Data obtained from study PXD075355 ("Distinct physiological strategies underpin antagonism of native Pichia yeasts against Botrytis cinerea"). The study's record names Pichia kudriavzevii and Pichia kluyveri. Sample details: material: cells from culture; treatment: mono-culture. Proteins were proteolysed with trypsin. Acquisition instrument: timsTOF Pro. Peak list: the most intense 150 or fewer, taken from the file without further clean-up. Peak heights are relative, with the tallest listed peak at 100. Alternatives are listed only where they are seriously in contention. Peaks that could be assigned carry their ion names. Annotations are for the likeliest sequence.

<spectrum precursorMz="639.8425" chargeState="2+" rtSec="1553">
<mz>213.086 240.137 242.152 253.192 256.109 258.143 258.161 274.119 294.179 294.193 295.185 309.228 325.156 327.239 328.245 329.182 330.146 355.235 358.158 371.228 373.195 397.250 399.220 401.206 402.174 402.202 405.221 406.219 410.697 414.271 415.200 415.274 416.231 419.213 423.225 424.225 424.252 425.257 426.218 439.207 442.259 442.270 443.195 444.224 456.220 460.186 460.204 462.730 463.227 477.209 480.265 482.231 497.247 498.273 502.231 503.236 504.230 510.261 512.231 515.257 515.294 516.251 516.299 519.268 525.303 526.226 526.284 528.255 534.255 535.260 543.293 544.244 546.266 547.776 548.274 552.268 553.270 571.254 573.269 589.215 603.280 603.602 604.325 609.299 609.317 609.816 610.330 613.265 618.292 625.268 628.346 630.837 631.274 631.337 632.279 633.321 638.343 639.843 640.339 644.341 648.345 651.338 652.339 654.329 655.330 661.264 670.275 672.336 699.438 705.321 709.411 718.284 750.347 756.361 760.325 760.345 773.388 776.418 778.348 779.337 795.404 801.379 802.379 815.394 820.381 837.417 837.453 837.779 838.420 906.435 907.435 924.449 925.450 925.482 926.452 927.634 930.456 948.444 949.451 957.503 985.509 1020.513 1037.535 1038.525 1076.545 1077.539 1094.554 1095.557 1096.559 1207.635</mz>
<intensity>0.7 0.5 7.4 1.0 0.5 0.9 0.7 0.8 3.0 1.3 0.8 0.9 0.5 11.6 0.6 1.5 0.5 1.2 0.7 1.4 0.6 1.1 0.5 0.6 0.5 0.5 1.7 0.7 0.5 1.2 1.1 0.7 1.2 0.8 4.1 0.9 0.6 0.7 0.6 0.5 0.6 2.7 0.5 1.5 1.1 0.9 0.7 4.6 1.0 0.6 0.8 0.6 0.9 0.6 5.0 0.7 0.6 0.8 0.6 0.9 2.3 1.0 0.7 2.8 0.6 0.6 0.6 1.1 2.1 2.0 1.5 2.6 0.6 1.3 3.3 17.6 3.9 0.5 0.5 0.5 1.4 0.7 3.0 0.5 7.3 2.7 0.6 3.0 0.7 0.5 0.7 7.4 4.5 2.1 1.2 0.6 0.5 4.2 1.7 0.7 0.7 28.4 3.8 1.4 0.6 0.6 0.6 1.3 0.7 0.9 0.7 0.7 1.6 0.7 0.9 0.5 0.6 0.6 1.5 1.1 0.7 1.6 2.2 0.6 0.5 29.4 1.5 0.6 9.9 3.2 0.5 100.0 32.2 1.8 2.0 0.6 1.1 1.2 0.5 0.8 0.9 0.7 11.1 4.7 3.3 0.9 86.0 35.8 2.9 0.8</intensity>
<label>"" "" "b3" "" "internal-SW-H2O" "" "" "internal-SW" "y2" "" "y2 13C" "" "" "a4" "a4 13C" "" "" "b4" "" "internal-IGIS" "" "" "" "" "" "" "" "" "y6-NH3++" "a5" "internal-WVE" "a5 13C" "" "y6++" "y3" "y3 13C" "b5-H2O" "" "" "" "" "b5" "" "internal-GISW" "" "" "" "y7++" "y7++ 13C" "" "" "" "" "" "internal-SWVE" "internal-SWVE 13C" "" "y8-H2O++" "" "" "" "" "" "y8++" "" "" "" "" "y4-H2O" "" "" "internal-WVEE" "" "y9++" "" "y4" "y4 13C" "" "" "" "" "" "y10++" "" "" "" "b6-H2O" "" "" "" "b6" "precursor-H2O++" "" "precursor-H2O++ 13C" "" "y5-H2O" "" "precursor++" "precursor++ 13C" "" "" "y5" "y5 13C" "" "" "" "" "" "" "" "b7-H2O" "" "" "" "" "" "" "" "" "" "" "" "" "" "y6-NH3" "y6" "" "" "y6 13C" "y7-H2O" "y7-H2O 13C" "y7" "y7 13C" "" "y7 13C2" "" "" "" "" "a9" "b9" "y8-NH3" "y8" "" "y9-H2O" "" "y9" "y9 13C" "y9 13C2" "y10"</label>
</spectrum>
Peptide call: AIGISWVEEFK, very strong
Elemental formula: C61H91N13O17 | Intensity explained: 82% | Bond coverage: 9 of 10 | Order taken from the database: F10-K11